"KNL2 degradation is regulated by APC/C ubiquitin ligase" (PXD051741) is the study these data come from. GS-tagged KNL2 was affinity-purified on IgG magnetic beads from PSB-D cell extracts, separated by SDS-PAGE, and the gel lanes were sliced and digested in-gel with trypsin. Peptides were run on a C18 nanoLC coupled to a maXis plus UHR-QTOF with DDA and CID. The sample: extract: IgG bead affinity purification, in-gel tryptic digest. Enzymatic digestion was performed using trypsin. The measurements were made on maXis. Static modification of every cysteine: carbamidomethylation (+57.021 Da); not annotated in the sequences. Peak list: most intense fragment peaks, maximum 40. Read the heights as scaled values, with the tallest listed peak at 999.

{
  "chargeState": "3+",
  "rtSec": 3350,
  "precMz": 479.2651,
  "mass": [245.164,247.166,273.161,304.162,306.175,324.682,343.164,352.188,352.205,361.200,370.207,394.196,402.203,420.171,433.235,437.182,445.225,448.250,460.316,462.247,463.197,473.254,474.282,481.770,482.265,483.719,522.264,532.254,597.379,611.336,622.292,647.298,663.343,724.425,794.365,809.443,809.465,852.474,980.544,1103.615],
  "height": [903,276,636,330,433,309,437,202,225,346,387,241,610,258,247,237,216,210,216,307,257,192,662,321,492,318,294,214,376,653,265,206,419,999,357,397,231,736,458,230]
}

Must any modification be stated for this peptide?
No, none to report.

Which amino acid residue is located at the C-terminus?
It is arginine (R).

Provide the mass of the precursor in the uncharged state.
By the relation M = (m/z − 1.00728) × 3, M is 1434.773 Da.

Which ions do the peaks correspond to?
361.200 -> y2 +WR | 474.282 -> y3 +L | 611.336 -> y4 +H | 306.175 -> y4 2+ | 724.425 -> y5 +L | 852.474 -> y6 +Q | 980.544 -> y7 +Q | 343.164 -> b3 +NDI | 482.265 -> y7-NH3 2+ | 473.254 -> p-H2O 3+ | 370.207 -> internal LQQ

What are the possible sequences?
NDILQQLHLWR
Certainty: 99%

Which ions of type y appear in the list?
y2, y3, y4, y5, y6 and y7.

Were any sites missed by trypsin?
No missed cleavages.

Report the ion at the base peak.
m/z 724.425 is assigned as y5, that is, the last 5 residues (LHLWR), charge 1+.

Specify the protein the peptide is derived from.
Nuclear pore complex protein NUP96 (NUP96, Q8LLD0), residues 620 to 630; the same sequence is also encoded elsewhere (other genes: 3).